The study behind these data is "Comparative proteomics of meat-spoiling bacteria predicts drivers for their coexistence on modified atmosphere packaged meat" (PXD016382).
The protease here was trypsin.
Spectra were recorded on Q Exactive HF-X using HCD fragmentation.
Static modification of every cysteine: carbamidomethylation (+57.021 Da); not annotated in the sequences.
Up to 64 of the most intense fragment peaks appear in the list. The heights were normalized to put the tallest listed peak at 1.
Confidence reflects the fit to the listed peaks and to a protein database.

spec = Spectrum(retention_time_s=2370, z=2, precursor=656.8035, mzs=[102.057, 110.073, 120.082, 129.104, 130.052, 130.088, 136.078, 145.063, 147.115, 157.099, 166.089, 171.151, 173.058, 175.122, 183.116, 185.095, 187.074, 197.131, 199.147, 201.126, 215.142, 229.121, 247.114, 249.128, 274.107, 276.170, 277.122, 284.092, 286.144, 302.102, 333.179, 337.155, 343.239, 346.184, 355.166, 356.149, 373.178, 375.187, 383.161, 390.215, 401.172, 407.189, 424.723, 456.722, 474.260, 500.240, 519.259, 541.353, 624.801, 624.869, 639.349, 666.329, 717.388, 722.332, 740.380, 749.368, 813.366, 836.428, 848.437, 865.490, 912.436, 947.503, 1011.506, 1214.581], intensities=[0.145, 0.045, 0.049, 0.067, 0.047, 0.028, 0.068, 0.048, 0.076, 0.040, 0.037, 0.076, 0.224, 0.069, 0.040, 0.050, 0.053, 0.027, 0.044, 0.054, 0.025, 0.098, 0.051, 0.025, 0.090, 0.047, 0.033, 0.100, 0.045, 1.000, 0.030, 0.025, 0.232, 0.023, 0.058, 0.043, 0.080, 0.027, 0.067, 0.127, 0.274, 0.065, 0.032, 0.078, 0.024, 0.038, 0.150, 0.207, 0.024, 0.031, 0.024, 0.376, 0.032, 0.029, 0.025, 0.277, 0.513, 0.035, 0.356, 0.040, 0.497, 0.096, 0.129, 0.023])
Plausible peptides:
#1 DGEVVM[+15.9949]FENTR | 99%
Elemental formula: C54H85N15O21S
Mass error: +12.1 ppm
Share of listed intensity explained: 80%
Backbone bonds with an ion: 9 of 10
Residues whose order the peaks leave open: D1-G2
Marked peaks: 302.10 is b3; 813.37 is y6; 912.44 is y7; 666.33 is y5; 848.44 is y7-64; 749.37 is y6-64; 401.17 is b4; 173.06 is b2; 519.26 is y4; 102.06 is immonium E; 1011.51 is y8; 390.22 is y3; 284.09 is b3-18; 229.12 is int(EV); 947.50 is y8-64; 274.11 is a3; 373.18 is a4; 456.72 is y7^2; 171.15 is int(VV-28); 175.12 is y1; 383.16 is b4-18; 407.19 is y6^2; 201.13 is int(EV-28); 187.07 is int(GE); 247.11 is int(VM[+15.9949]); 120.08 is immonium F; 145.06 is a2; 276.17 is y2; 286.14 is int(GEV); 199.15 is int(VV); 500.24 is b5; 277.12 is int(FE); 424.72 is y7-64^2; 375.19 is y6-64^2; 249.13 is int(FE-28); 624.80 is p-64^2; 346.18 is int(VVM[+15.9949])